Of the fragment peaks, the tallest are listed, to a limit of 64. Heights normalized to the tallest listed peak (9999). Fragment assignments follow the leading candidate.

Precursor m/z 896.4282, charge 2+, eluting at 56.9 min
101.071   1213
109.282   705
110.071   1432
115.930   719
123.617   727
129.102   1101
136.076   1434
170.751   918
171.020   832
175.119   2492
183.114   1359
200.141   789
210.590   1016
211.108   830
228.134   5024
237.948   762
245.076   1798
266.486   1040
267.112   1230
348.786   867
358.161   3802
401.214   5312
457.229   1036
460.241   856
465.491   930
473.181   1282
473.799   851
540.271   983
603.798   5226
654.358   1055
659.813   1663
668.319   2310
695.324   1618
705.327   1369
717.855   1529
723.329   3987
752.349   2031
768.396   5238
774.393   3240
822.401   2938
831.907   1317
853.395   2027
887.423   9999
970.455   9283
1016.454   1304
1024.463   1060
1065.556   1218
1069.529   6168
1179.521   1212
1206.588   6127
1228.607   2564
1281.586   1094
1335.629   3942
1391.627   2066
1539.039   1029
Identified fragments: imm. H 110.07, y1 175.12, b2 245.08, b3 358.16, y3 401.21, b4 457.23, y11^2 603.80, y6 654.36, y12-17^2 659.81, y12^2 668.32, b6-18 705.33, y13^2 717.86, b6 723.33, y7 768.40, y14^2 774.39, b7 822.40, y15^2 831.91, parent-18^2 887.42, y9 970.46, b9 1024.46, y10 1069.53, y11 1206.59, y12 1335.63, b13 1391.63
Putative peptide: EDLVEHVSDNGPVPER, near certain, 99%
Formula: C75H118N22O29; Calculated monoisotopic mass: 1790.8435 Da; Mass error: -0.9 ppm; Bonds covered: 11 of 15; From protein: SAP domain-containing protein (AXG93_4363s1020, A0A176W2N2); Taxon: Marchantia polymorpha; Precursor neutral mass: 1790.842 Da

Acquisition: The material is from Marchantia polymorpha. The sample: run type: fraction series; material: thallus with rhizoids; pooled conditions: Tak-1, Tak-2, Mpfer-1, Mpmri-1; extract: strong cation exchange fractionation; fraction: SCX fraction 5. Protein cleavage by trypsin. Mass spectrometer Q Exactive Plus, fragmentation HCD.